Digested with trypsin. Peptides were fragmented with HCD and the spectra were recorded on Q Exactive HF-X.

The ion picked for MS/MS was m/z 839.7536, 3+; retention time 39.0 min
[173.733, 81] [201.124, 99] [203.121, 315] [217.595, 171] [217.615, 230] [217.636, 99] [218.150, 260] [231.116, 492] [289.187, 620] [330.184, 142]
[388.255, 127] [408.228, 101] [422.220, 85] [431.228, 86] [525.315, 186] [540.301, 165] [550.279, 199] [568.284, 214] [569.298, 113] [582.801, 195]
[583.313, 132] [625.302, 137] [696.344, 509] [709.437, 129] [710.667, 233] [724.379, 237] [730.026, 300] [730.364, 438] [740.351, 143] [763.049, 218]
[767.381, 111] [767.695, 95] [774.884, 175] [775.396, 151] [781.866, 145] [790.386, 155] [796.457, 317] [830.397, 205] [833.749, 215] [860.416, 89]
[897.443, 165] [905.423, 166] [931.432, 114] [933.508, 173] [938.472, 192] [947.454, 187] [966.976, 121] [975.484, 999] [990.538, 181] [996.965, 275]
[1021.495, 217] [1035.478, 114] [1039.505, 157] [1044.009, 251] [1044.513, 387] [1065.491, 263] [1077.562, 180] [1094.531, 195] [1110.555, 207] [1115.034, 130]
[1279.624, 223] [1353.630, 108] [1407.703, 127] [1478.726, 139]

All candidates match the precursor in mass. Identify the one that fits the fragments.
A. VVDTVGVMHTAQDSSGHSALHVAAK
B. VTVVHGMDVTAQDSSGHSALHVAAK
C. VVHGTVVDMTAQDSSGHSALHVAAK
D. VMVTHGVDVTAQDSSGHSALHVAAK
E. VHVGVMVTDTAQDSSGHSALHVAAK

Which one? D, VMVTHGVDVTAQDSSGHSALHVAAK. Ion types: b and y; matched: 20 for A, 23 for B, 20 for C, 30 for D and 20 for E.

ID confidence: 0.99
Interpreted peaks:
mz,ion
201.124,y2-NH3+
203.121,a2+
218.150,y2+
231.116,b2+
289.187,y3+
330.184,b3+
388.255,y4+
431.228,b4+
525.315,y5+
550.279,b5-H2O+
568.284,b5+
582.801,y12++
625.302,b6+
709.437,y7+
724.379,b7+
730.026,y22+++
730.364,y22+++ isotope
763.049,y23+++
781.866,y16-NH3++
790.386,y16++
796.457,y8+
833.749,precursor-H2O+++
897.443,y18++
931.432,b19-H2O++
933.508,y9+
938.472,b9+
966.976,y20-NH3++
975.484,y20++
990.538,y10+
996.965,b20++
1021.495,b10-H2O+
1035.478,y21-NH3++
1039.505,b10+
1044.009,y21++
1044.513,y21++ isotope
1065.491,b21++
1077.562,y11+
1094.531,y22++
1110.555,b11+
1115.034,b22++
1279.624,y13+
1353.630,b13+
1407.703,y14+
1478.726,y15+